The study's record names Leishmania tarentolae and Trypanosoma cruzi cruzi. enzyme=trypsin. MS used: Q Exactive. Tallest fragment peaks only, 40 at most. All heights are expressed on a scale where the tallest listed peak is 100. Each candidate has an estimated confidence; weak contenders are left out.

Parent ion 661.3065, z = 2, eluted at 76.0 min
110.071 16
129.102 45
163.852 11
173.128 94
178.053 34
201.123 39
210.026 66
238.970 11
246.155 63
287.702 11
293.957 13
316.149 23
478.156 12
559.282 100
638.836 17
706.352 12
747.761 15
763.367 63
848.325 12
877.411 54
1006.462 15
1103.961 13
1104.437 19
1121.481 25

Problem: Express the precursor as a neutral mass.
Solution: The expression (m/z − 1.00728) × 2 evaluates to 1320.598 Da.

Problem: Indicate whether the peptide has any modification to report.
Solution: None.

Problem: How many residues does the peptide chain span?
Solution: 12 residues.

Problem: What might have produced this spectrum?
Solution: SLDENGFPTDAR, 99%

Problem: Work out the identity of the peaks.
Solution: y2 at 246.155; y5 at 559.282; y6 at 706.352; y7 at 763.367; y8 at 877.411; y9 at 1006.462; y10 at 1121.481; b2 at 201.123; b3 at 316.149; a2 at 173.128

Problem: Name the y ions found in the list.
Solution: y2, y5, y6, y7, y8, y9 and y10.

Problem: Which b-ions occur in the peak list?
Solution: b2 and b3.

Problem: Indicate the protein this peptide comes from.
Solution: Mitochondrial SSU ribosomal protein (ECC02_002768, A0A7J6YC73, Trypanosoma cruzi), residues 685 to 696 (other genes whose proteins hold it: 2).

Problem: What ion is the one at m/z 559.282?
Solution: m/z 559.282 is assigned as y5, that is, the last 5 residues (PTDAR), charge 1+.